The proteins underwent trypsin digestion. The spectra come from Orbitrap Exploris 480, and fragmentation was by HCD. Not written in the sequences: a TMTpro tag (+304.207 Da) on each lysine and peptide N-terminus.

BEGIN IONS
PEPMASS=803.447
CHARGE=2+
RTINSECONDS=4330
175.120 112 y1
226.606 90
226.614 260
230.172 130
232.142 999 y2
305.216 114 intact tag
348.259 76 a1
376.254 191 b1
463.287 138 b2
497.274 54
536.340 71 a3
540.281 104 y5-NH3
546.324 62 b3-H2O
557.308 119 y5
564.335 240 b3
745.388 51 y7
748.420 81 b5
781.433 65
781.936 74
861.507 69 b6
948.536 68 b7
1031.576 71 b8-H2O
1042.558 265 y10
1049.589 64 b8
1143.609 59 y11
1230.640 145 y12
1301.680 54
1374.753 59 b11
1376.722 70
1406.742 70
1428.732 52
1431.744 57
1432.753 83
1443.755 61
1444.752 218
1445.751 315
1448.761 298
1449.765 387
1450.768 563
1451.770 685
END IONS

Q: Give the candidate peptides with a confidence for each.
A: ASTPSLSTPLDGR 99%

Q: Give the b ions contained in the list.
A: b1, b2, b3, b5, b6, b7, b8 and b11.

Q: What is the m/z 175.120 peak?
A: The peak at m/z 175.120 is the ion y1, which here means the last residue (R), charge 1+.

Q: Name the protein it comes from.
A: Neuron navigator 3 (Nav3, Q80TN7), residues 575 to 587.

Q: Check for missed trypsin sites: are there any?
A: No missed sites.